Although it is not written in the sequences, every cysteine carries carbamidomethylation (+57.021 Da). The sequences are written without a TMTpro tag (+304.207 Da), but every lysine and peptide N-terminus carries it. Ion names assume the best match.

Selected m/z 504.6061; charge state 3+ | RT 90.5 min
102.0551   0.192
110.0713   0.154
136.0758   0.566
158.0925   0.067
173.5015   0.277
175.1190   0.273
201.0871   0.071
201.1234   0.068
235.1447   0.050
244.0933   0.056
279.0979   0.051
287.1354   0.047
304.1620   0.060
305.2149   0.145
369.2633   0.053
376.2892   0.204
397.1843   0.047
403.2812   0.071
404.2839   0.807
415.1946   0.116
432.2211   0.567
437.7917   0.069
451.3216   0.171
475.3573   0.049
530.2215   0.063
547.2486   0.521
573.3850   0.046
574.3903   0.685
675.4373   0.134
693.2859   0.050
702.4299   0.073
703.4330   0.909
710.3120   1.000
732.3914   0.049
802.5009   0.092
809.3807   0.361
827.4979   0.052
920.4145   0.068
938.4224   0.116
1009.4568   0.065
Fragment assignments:
m/z 175.12: y1 +R
m/z 304.16: y2 +E
m/z 432.22: y3 +Q
m/z 547.25: y4 +D
m/z 710.31: y5 +Y
m/z 809.38: y6 +V
m/z 938.42: y7 +E
m/z 1009.46: y8 +A
m/z 404.28: b1 +V
m/z 574.39: b3 +VA
m/z 703.43: b4 +E
m/z 802.50: b5 +V
m/z 158.09: y1-NH3
m/z 287.14: y2-NH3
m/z 415.19: y3-NH3
m/z 530.22: y4-NH3
m/z 693.29: y5-NH3
m/z 920.41: y7-H2O
m/z 376.29: a1
m/z 475.36: a2
m/z 675.44: a4
m/z 201.09: int(AE)
m/z 244.09: int(DQ)
m/z 279.10: int(YD)
m/z 102.06: immonium E
m/z 136.08: immonium Y
m/z 305.21: tag ion
Best candidate: VVAEVYDQER 99%
Mods: only the fixed ones; Theoretical neutral mass: 1510.7952 Da; Mass error: +0.8 ppm; Explained intensity: 86%; Bond coverage: 9 of 9; Observed mass: 1510.796 Da; Residues whose order the peaks leave open: none

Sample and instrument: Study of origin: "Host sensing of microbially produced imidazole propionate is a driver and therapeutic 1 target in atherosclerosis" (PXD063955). The biological material was derived from Mus musculus. Protein digestion was performed with trypsin. Spectra were acquired by HCD fragmentation; the instrument was Orbitrap Fusion.